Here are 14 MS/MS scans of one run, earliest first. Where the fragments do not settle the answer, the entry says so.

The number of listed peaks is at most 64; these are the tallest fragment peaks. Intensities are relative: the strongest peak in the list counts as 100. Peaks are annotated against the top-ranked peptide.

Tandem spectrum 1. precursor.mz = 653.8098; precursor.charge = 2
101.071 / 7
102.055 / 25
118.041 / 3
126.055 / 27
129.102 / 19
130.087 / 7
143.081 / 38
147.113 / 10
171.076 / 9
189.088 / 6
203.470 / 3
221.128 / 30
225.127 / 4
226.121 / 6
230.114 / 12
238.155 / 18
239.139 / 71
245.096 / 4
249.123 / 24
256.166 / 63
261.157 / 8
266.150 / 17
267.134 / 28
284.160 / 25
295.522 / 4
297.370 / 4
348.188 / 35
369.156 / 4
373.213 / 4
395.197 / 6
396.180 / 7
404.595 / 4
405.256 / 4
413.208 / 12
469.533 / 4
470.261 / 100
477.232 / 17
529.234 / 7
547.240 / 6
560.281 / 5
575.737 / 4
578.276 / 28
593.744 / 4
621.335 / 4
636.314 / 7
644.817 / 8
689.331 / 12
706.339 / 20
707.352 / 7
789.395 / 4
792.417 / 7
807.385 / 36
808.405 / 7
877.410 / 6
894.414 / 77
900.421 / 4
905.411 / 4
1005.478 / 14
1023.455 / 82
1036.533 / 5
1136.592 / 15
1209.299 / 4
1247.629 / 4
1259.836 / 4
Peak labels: 101.071 -> Imm-Q; 102.055 -> Imm-E; 129.102 -> y1-H2O+; 130.087 -> y1-NH3+; 143.081 -> a1+; 147.113 -> y1+; 171.076 -> b1+; 189.088 -> ST internal; 230.114 -> TQ internal; 256.166 -> a2+; 261.157 -> y2+; 266.150 -> b2-H2O+; 267.134 -> b2-NH3+; 284.160 -> b2+; 348.188 -> y3+; 395.197 -> b3-H2O+; 396.180 -> b3-NH3+; 413.208 -> b3+; 477.232 -> y4+; 578.276 -> y5+; 706.339 -> y6+; 807.385 -> y7+; 894.414 -> y8+; 1023.455 -> y9+
Candidate: [Acetyl]-QLESTQTESNK
Match confidence: 0.99

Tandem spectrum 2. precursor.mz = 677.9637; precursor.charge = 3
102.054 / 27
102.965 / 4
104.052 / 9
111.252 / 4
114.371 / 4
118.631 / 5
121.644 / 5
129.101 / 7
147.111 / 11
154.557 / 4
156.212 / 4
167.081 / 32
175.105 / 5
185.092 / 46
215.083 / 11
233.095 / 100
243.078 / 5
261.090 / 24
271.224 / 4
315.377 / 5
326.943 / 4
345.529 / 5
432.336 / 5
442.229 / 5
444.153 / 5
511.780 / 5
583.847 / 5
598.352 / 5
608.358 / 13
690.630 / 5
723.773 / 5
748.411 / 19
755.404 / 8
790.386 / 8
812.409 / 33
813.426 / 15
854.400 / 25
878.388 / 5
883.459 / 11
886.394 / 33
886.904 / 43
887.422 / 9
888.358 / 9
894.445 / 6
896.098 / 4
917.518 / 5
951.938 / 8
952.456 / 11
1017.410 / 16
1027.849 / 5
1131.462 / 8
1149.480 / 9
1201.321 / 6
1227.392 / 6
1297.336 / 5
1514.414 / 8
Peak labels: 102.054 -> a1+; 104.052 -> Imm-M; 129.101 -> y1-H2O+; 147.111 -> y1+; 233.095 -> a2+; 243.078 -> b2-H2O+; 261.090 -> b2+; 442.229 -> y8++; 444.153 -> b4-H2O+; 608.358 -> y5+; 748.411 -> y7-CH4SO+; 812.409 -> y7+; 883.459 -> y8+; 886.394 -> y16++; 888.358 -> b8-H2O+; 951.938 -> y17++
Candidate: EMSNC[Carbamidomethyl]RAGENAGM[Oxidation]GRFTK
Match confidence: 0.90

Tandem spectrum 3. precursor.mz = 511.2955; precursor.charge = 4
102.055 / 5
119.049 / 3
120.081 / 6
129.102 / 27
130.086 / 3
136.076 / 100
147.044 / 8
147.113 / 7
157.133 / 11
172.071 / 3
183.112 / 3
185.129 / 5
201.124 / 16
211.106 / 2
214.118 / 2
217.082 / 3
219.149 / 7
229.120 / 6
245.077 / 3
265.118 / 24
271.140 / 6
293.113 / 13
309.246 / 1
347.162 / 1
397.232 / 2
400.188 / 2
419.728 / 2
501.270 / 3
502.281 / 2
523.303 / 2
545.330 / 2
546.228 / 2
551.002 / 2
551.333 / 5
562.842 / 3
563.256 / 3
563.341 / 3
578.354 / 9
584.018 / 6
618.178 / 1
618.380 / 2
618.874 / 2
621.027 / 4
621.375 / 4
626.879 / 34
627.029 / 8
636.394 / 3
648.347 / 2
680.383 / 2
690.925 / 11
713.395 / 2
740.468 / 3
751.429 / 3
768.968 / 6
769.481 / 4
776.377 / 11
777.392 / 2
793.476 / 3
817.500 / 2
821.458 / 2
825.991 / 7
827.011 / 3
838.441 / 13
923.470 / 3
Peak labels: 102.055 -> Imm-E; 129.102 -> y1-H2O+; 130.086 -> y1-NH3+; 136.076 -> Imm-Y; 147.113 -> y1+; 172.071 -> NG internal; 183.112 -> LS-H2O internal; 201.124 -> LS internal; 211.106 -> EV-H2O internal; 214.118 -> VN internal; 229.120 -> EV internal; 265.118 -> a2+; 271.140 -> VNG internal; 293.113 -> b2+; 546.228 -> b5-NH3+; 551.002 -> y15+++; 551.333 -> y15+++ 13C; 563.256 -> b5+; 578.354 -> y10++; 584.018 -> y16+++; 626.879 -> y11++; 627.029 -> y17+++; 690.925 -> y12++; 740.468 -> y13++; 768.968 -> y14++; 825.991 -> y15++
Candidate: YEVNGVKPPIGQRTRLSK
Match confidence: 0.99

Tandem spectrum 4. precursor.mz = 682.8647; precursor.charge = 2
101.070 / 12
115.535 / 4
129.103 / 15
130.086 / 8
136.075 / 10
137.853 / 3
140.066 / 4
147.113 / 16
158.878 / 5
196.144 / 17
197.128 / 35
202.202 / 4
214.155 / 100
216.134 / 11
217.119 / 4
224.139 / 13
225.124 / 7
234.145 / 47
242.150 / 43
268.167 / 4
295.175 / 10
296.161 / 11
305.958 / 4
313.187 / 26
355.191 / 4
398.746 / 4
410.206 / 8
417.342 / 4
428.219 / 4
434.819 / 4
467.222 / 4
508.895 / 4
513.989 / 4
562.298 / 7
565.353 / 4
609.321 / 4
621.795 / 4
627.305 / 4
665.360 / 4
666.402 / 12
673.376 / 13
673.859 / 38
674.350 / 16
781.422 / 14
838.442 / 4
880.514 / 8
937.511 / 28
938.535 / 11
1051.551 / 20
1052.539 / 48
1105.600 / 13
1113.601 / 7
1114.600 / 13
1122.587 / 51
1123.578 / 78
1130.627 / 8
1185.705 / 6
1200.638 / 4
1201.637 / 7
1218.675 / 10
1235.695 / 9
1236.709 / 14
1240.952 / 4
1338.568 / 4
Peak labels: 101.070 -> a1+; 129.103 -> y1-H2O+; 130.086 -> y1-NH3+; 136.075 -> Imm-Y; 147.113 -> y1+; 214.155 -> a2+; 216.134 -> y2-H2O+; 217.119 -> y2-NH3+; 224.139 -> b2-H2O+; 225.124 -> b2-NH3+; 234.145 -> y2+; 242.150 -> b2+; 295.175 -> b3-H2O+; 296.161 -> b3-NH3+; 313.187 -> b3+; 410.206 -> b4-H2O+; 428.219 -> b4+; 467.222 -> b5-H2O+; 562.298 -> y10++; 666.402 -> y5+; 673.859 -> p-H2O++; 674.350 -> p-NH3++; 781.422 -> y6+; 937.511 -> y8+; 1052.539 -> y9+; 1123.578 -> y10+
Candidate: QLAN[Deamidated]GVDRYISK
Match confidence: 0.99

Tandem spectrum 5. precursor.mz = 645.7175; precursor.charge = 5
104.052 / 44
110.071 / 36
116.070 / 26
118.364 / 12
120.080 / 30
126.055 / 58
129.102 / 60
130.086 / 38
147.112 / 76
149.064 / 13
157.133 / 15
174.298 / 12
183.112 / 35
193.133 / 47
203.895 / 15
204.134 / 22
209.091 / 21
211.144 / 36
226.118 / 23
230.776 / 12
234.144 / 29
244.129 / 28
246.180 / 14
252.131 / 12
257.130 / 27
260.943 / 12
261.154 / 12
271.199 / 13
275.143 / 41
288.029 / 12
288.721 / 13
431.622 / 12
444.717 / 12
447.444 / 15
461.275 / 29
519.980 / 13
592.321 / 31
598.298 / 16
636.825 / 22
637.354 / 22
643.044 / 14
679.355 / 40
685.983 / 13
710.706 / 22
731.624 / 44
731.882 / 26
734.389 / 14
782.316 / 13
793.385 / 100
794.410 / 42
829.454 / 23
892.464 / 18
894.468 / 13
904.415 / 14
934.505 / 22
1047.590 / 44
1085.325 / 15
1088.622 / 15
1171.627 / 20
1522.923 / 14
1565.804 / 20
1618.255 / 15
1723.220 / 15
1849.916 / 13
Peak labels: 104.052 -> Imm-M; 110.071 -> Imm-H; 129.102 -> y1-H2O+; 130.086 -> y1-NH3+; 147.112 -> y1+; 246.180 -> y2+; 461.275 -> y4+; 592.321 -> y5+; 679.355 -> y6+; 793.385 -> y7+; 892.464 -> y8+
Candidate: [Acetyl]-MIDERQQELTHQEHRVM[Oxidation]LVNSMNTVK
Match confidence: 0.50
Alternative assignments: [Acetyl]-M[Oxidation]IDERQQELTHQEHRVMLVNSMNTVK (confidence 0.40)

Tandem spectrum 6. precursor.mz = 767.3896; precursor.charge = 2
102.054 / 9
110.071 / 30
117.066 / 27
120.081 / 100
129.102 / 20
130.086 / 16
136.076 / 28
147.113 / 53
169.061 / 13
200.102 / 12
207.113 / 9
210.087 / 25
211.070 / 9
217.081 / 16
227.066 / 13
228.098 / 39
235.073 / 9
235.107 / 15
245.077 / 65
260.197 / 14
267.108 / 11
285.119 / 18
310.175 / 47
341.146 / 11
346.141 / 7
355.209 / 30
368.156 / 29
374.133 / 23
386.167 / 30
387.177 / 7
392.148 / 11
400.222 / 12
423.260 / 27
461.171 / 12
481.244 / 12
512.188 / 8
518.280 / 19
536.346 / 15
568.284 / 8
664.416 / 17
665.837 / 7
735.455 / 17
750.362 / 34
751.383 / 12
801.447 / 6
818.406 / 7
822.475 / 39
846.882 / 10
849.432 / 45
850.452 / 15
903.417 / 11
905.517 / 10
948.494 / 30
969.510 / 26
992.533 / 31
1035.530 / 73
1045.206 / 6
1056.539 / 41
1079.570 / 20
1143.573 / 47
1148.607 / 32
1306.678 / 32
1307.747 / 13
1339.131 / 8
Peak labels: 110.071 -> Imm-H; 129.102 -> y1-H2O+; 130.086 -> y1-NH3+; 136.076 -> Imm-Y; 147.113 -> y1+; 200.102 -> a2+; 210.087 -> b2-H2O+; 211.070 -> b2-NH3+; 228.098 -> b2+; 267.108 -> b3-H2O+; 285.119 -> b3+; 355.209 -> y3+; 368.156 -> b4-H2O+; 386.167 -> b4+; 400.222 -> QGTL internal; 481.244 -> b5-H2O+; 750.362 -> y6+; 849.432 -> y7+; 948.494 -> y8+; 1035.530 -> y9+; 1148.607 -> y10+; 1306.678 -> y12+
Candidate: [Acetyl]-GQGTLSVVTMYHAK
Match confidence: 0.99

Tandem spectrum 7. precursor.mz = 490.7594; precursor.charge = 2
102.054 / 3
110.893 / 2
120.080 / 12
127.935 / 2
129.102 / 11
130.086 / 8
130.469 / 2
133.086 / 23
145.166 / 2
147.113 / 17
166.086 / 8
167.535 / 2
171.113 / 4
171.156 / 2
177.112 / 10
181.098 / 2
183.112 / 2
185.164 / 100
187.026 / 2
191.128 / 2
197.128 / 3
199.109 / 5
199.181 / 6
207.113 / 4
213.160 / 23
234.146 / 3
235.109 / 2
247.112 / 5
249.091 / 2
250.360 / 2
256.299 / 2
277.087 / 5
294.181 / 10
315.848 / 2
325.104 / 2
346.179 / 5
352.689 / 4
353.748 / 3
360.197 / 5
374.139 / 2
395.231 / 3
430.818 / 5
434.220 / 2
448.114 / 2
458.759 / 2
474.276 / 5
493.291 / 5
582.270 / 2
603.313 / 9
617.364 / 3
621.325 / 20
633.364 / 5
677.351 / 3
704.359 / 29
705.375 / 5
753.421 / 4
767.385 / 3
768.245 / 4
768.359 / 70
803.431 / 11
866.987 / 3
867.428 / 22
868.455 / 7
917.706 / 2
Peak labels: 102.054 -> Imm-E; 120.080 -> Imm-F; 129.102 -> y1-H2O+; 130.086 -> y1-NH3+; 147.113 -> y1+; 171.113 -> PT-CO internal; 181.098 -> PT-H2O internal; 185.164 -> a2+; 199.109 -> PT internal; 213.160 -> b2+; 247.112 -> VM[Oxidation] internal; 249.091 -> M[Oxidation]E-CO internal; 277.087 -> M[Oxidation]E internal; 294.181 -> y2+; 360.197 -> b3+; 374.139 -> M[Oxidation]EP internal; 395.231 -> y3+; 434.220 -> y7++; 458.759 -> p-CH4SO++; 474.276 -> y4-H2O+; 603.313 -> y5-H2O+; 621.325 -> y5+; 704.359 -> y6-CH4SO+; 768.359 -> y6+; 803.431 -> y7-CH4SO+; 867.428 -> y7+
Candidate: LVM[Oxidation]EPTFK
Match confidence: 0.99

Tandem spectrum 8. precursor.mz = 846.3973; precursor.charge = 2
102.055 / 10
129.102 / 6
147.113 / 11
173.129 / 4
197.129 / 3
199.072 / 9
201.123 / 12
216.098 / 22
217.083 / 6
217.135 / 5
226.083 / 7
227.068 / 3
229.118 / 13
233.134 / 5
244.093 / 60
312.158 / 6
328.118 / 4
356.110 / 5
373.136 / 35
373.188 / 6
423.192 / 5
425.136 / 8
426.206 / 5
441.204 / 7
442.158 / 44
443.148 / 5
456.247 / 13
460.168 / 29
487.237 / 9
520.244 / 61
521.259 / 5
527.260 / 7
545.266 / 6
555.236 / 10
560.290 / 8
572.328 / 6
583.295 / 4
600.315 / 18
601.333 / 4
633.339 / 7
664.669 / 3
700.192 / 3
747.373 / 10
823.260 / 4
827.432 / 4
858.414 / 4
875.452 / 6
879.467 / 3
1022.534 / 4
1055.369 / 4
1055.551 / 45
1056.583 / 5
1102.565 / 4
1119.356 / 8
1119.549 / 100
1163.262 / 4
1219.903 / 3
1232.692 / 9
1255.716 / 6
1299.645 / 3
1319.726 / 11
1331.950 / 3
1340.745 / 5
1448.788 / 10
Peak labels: 102.055 -> Imm-E; 129.102 -> y1-H2O+; 147.113 -> y1+; 173.129 -> SL-CO internal; 199.072 -> ES-H2O internal; 201.123 -> SL internal; 216.098 -> a2+; 217.083 -> ES internal; 226.083 -> b2-H2O+; 227.068 -> b2-NH3+; 244.093 -> b2+; 356.110 -> b3-NH3+; 373.136 -> b3+; 373.188 -> PFQ internal; 423.192 -> y3+; 442.158 -> b4-H2O+; 456.247 -> y4-CH4SO+; 460.168 -> b4+; 520.244 -> y4+; 600.315 -> PFQNL internal; 747.373 -> y6+; 1055.551 -> y9-CH4SO+; 1119.549 -> y9+
Candidate: NEESLPFQNLPM[Oxidation]EK
Match confidence: 0.99

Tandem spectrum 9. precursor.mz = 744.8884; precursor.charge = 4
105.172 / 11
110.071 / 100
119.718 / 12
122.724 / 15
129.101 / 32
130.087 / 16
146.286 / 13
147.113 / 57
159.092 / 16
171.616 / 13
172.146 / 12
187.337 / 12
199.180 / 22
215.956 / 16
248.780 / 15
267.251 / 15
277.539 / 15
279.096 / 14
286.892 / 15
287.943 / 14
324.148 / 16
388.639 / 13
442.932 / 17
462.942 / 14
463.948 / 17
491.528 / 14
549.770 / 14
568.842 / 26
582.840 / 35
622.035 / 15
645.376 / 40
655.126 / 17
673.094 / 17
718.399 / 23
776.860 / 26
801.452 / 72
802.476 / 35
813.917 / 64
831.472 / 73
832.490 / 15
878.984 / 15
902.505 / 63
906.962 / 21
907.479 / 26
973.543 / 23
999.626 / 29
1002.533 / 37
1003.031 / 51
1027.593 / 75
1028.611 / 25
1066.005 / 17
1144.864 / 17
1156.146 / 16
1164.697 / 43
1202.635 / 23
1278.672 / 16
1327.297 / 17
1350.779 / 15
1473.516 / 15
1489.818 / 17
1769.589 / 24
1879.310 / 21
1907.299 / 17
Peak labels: 110.071 -> Imm-H; 129.101 -> y1-H2O+; 130.087 -> y1-NH3+; 147.113 -> y1+; 159.092 -> Imm-W; 324.148 -> HW internal; 582.840 -> b10++; 645.376 -> y5+; 718.399 -> b6+; 801.452 -> y7+; 813.917 -> y16++; 831.472 -> b7+; 878.984 -> b15-H2O++; 902.505 -> y8+; 906.962 -> y17++; 907.479 -> b16-H2O++; 973.543 -> y9+; 1027.593 -> b9+; 1202.635 -> y12+
Candidate: VSRVEFLPVHWHSSLGGDATGVDRNIK
Match confidence: 0.90

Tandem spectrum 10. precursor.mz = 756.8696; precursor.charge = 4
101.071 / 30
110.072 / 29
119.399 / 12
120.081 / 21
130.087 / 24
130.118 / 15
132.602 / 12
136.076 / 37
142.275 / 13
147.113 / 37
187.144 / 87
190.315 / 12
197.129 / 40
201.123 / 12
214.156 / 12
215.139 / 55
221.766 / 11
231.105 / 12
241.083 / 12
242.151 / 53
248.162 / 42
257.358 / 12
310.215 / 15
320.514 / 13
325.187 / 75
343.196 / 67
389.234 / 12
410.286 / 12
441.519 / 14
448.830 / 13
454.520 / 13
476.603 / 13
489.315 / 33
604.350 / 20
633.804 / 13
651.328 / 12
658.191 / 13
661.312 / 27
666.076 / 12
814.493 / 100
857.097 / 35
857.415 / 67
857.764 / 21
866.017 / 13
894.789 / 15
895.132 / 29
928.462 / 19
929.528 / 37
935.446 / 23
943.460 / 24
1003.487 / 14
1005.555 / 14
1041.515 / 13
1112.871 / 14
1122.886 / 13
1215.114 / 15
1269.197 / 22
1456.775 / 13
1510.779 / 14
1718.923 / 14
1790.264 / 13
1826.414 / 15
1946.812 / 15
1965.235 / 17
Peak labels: 101.071 -> a2+; 110.072 -> Imm-H; 120.081 -> Imm-F; 130.087 -> y1-NH3+; 147.113 -> y1+; 214.156 -> a3+; 242.151 -> b3+; 248.162 -> y2+; 325.187 -> b4-H2O+; 343.196 -> b4+; 928.462 -> y24+++
Candidate: GALTLSSPEVRFHMDSETHDPIDLQTK
Match confidence: 0.60

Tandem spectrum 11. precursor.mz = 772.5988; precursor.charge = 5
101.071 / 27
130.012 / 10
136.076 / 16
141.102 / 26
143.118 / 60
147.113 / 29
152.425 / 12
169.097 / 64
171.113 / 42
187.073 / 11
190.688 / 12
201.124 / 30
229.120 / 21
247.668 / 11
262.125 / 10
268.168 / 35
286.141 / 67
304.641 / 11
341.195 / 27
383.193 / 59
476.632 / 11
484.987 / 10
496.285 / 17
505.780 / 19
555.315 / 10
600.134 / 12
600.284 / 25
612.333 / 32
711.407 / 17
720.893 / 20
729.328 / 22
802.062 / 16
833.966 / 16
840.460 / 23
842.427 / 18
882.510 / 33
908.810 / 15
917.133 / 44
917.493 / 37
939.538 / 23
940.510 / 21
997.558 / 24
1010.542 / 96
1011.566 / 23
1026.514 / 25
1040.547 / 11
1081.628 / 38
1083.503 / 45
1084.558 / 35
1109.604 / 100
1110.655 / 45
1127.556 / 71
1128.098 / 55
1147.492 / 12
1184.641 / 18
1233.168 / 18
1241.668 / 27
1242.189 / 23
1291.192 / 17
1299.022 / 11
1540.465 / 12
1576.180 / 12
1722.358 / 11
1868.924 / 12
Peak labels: 101.071 -> Imm-Q; 143.118 -> a2+; 147.113 -> y1+; 171.113 -> b2+; 268.168 -> VPA internal; 286.141 -> b3+; 341.195 -> y3+; 383.193 -> PAVD internal; 505.780 -> b11++; 555.315 -> b12++; 600.284 -> y6+; 729.328 -> y7+; 917.133 -> y28+++; 1010.542 -> b11+; 1083.503 -> y11+; 1109.604 -> b12+; 1127.556 -> y23++
Candidate: GLDLGGRGGVQVPAVDISSSLGGRAVEVQGPSLESGDHGK via the M+1 peak
Match confidence: 0.90

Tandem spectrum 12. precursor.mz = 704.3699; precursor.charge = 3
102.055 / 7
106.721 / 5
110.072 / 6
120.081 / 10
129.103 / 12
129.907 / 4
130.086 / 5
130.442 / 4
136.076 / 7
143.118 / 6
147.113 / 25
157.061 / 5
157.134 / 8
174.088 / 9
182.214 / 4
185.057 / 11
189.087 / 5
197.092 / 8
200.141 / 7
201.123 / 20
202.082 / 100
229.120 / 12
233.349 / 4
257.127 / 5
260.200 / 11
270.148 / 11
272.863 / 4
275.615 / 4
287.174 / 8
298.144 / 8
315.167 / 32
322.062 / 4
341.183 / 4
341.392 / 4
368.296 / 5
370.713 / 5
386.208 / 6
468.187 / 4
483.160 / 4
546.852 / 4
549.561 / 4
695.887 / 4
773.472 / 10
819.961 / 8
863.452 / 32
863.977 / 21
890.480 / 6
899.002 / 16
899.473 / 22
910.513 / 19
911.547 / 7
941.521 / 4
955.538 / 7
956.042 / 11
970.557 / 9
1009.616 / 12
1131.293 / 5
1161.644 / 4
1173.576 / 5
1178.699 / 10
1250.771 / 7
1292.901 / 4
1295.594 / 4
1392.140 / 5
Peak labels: 102.055 -> Imm-E; 110.072 -> Imm-H; 129.103 -> y1-H2O+; 130.086 -> y1-NH3+; 147.113 -> y1+; 174.088 -> a2+; 185.057 -> b2-NH3+; 201.123 -> DI-CO internal; 202.082 -> b2+; 229.120 -> DI internal; 257.127 -> QQ internal; 260.200 -> y2+; 287.174 -> a3+; 298.144 -> b3-NH3+; 315.167 -> b3+; 386.208 -> b4+; 863.452 -> y14++; 910.513 -> y7+
Candidate: SNLASMEQQIVHLERDIK
Match confidence: 0.90

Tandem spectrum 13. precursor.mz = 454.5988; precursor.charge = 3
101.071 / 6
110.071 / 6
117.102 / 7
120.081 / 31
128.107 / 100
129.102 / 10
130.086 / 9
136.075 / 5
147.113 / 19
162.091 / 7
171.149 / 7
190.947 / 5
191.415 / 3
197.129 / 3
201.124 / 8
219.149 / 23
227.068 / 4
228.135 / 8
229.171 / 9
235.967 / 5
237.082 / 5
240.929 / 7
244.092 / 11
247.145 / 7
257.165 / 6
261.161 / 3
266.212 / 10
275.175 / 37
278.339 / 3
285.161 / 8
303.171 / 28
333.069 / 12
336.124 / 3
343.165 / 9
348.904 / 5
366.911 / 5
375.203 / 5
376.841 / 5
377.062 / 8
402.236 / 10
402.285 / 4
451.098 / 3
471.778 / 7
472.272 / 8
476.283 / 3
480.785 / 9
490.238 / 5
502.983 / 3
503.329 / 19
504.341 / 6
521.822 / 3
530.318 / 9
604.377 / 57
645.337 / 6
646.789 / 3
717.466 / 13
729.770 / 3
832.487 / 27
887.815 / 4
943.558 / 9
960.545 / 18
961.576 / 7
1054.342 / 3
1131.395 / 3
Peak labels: 101.071 -> Imm-Q; 120.081 -> Imm-F; 128.107 -> a1+; 129.102 -> y1-H2O+; 130.086 -> y1-NH3+; 147.113 -> y1+; 219.149 -> FV-CO internal; 228.135 -> VQ internal; 244.092 -> QD internal; 247.145 -> FV internal; 275.175 -> a2+; 285.161 -> b2-H2O+; 303.171 -> b2+; 375.203 -> FVQ internal; 402.236 -> b3+; 402.285 -> y3+; 471.778 -> y8-H2O++; 472.272 -> y8-NH3++; 480.785 -> y8++; 503.329 -> y4+; 530.318 -> y9++; 604.377 -> y5+; 717.466 -> y6+; 832.487 -> y7+; 960.545 -> y8+
Candidate: [Acetyl]-LFVQDLTTRVK
Match confidence: 0.99

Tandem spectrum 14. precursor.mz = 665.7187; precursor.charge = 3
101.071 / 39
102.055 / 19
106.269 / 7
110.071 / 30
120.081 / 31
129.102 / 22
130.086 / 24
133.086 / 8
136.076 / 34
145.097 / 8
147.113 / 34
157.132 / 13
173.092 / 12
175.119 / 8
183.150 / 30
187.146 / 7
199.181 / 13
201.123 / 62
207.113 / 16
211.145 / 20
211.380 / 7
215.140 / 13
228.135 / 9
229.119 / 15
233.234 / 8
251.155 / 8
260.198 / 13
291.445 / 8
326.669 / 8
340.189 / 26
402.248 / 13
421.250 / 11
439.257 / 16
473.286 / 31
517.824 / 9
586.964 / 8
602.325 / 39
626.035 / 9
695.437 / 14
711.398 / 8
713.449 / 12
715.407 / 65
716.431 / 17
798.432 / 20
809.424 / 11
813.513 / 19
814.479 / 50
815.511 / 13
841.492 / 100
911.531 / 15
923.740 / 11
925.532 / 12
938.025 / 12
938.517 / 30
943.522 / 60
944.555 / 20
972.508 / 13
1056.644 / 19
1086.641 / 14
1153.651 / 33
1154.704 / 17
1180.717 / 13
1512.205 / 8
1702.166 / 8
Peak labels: 101.071 -> Imm-Q; 102.055 -> Imm-E; 175.119 -> y1+; 187.146 -> a2+; 215.140 -> b2+; 340.189 -> PLE internal; 402.248 -> y3+; 421.250 -> b8++; 439.257 -> PLEV internal; 473.286 -> y4+; 602.325 -> y5+; 711.398 -> y13-H2O++; 715.407 -> y6+; 814.479 -> y7+; 841.492 -> b8+; 943.522 -> y8+; 1153.651 -> y10+
Candidate: TLRLAGTQPLEVLEAVQR via the M+1 peak
Match confidence: 0.90

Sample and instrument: The sample under study is from Homo sapiens. enzyme=trypsin. The technique used to fragment the peptides was HCD.